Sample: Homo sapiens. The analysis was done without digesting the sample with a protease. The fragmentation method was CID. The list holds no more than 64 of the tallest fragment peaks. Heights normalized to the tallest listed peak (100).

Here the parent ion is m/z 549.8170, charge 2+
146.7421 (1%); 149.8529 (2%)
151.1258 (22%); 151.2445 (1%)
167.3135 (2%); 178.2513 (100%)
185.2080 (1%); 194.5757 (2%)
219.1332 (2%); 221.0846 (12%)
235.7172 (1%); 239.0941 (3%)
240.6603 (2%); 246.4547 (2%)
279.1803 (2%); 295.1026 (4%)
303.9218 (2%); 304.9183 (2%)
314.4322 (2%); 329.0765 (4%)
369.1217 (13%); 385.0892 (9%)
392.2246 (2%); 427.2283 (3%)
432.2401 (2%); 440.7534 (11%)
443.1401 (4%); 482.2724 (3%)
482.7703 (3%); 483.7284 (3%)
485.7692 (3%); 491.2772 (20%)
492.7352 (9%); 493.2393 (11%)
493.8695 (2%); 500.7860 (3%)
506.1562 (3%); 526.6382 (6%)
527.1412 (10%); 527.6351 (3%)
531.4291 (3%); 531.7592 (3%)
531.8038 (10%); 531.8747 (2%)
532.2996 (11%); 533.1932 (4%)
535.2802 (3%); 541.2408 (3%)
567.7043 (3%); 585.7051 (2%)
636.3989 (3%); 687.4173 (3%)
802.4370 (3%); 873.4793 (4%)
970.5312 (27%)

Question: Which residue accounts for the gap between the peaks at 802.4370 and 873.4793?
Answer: The gap amounts to 71.0423; the matching residue is alanine (A) at residue mass 71.0371.

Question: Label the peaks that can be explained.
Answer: 219.1332 (y2) | 279.1803 (b3-H2O) | 432.2401 (y4) | 440.7534 (b8^2) | 482.2724 (b9-H2O^2) | 482.7703 (b9-H2O^2+i) | 485.7692 (y9^2) | 491.2772 (b9^2) | 687.4173 (y6) | 802.4370 (y7) | 873.4793 (y8) | 970.5312 (y9)

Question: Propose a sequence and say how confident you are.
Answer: {"KPADRVNVTV": "secure"}

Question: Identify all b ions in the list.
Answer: b8 and b9.

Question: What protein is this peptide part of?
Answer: D-dopachrome decarboxylase (DDT, P30046), residues 33 to 42; it is shared, with other genes numbering 1.